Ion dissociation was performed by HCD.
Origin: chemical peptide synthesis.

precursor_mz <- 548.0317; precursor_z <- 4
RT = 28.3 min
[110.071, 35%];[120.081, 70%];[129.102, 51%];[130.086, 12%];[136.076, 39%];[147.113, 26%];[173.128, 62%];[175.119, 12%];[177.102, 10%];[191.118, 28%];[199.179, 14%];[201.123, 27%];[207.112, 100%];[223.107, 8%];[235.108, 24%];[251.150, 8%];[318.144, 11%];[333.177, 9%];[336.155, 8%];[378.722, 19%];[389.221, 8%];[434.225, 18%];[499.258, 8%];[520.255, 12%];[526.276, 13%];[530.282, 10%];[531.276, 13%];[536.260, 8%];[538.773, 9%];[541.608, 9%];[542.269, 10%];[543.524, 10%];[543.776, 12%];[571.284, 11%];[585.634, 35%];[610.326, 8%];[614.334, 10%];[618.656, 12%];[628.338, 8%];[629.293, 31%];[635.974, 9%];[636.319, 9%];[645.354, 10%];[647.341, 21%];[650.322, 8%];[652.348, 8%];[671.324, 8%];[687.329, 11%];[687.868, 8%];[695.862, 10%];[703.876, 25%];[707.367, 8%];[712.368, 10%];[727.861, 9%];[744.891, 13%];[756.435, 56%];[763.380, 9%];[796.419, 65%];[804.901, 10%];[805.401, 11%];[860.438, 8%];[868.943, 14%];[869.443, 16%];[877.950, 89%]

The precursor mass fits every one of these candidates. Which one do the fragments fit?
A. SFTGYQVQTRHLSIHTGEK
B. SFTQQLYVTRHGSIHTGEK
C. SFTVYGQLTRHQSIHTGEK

C, i.e. SFTVYGQLTRHQSIHTGEK. Matched fragment ions of the b and y series: 9 for A, 8 for B and 14 for C.

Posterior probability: 0.99
Peaks accounted for: y1 +K = 147.113 | y3 +GE = 333.177 | y4 +T = 434.225 | y5 +H = 571.284 | y11^2 = 647.341 | y12^2 +L = 703.876 | y14^2 +GQ = 796.419 | y14^3 = 531.276 | y15^2 +Y = 877.950 | y15^3 = 585.634 | y16^3 +V = 618.656 | y17^3 +T = 652.348 | y18^4 +F = 526.276 | b2 +SF = 235.108 | b3 +T = 336.155 | y1-18 = 129.102 | y1-17 = 130.086 | y15-18^2 = 868.943 | b3-18 = 318.144 | b15-18^2 = 869.443 | a2 = 207.112 | precursor-18^4 = 543.524 | precursor-17^4 = 543.776 | int. TV-28 = 173.128 | int. TV = 201.123 | int. IH = 251.150 | imm. H = 110.071 | imm. F = 120.081 | imm. Y = 136.076